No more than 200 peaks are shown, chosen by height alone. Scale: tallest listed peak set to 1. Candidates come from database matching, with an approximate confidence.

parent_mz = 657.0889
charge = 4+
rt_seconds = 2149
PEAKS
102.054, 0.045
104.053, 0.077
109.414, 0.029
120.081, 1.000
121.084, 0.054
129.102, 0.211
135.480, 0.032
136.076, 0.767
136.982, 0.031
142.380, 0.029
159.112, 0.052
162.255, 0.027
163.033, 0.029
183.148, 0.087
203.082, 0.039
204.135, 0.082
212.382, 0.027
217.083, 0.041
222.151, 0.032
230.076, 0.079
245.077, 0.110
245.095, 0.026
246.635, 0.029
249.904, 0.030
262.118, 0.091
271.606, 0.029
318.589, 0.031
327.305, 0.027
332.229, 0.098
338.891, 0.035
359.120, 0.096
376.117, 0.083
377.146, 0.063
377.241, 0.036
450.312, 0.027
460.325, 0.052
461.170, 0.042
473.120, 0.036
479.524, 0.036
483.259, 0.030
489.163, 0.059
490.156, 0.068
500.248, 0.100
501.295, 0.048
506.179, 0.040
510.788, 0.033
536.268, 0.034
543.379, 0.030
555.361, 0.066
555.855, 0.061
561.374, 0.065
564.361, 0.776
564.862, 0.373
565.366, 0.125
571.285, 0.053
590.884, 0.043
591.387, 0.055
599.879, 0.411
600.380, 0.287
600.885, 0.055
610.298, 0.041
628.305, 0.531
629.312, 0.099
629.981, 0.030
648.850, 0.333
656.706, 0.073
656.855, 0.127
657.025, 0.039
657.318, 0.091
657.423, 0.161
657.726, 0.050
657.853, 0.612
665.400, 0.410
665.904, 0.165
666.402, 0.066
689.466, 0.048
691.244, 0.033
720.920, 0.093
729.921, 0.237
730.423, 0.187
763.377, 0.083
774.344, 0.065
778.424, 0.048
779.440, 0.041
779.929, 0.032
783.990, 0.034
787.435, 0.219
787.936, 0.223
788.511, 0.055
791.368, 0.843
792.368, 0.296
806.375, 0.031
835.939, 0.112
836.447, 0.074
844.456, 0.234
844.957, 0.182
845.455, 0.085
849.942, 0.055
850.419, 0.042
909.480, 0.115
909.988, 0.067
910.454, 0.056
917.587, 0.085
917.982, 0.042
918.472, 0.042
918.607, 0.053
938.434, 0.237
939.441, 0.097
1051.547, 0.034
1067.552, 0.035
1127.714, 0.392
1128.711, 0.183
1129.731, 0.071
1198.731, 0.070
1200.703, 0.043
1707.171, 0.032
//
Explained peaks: 102.054 [immonium E] | 104.053 [immonium M] | 120.081 [immonium F] | 121.084 [immonium F iso1] | 129.102 [y1-H2O] | 136.076 [immonium Y] | 204.135 [y2] | 217.083 [internal DE-CO] | 222.151 [y4-NH3^2+] | 230.076 [internal ND] | 245.077 [internal DE] | 262.118 [internal FN] | 332.229 [y3] | 359.120 [internal NDE] | 376.117 [internal DEM] | 377.146 [internal FND] | 460.325 [y4] | 500.248 [b5] | 555.361 [y10-H2O^2+] | 561.374 [y5] | 564.361 [y10^2+] | 564.862 [y10^2+ iso1] | 565.366 [y10^2+ iso2] | 571.285 [b6] | 599.879 [y11^2+] | 600.380 [y11^2+ iso1] | 600.885 [y11^2+ iso2] | 610.298 [b7-H2O] | 628.305 [b7] | 629.312 [b7 iso1] | 665.400 [y12^2+] | 665.904 [y12^2+ iso1] | 666.402 [y12^2+ iso2] | 689.466 [y6] | 720.920 [y13-H2O^2+] | 729.921 [y13^2+] | 730.423 [y13^2+ iso1] | 763.377 [a8] | 774.344 [b8-NH3] | 778.424 [y14-H2O^2+] | 787.435 [y14^2+] | 787.936 [y14^2+ iso1] | 791.368 [b8] | 792.368 [b8 iso1] | 835.939 [y15-NH3^2+] | 836.447 [y15-NH3^2+ iso1] | 844.456 [y15^2+] | 844.957 [y15^2+ iso1] | 845.455 [y15^2+ iso2] | 909.480 [y16-NH3^2+] | 909.988 [y16-NH3^2+ iso1] | 917.982 [y16^2+] | 938.434 [b9] | 939.441 [b9 iso1] | 1127.714 [y10] | 1128.711 [y10 iso1]
Best match: KAANDAGYFNDEMAPIEVKTKKGK (almost certain, 99%)
Elemental formula: C115H185N31O37S; Theoretical neutral mass: 2624.3268 Da; Precursor error: -0.1 ppm; Bond coverage: 15 of 23; From protein: 3-ketoacyl-CoA thiolase, mitochondrial (ACAA2, P42765); Residues: 191-214

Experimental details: Derived from Homo sapiens. Spectra were acquired by HCD fragmentation.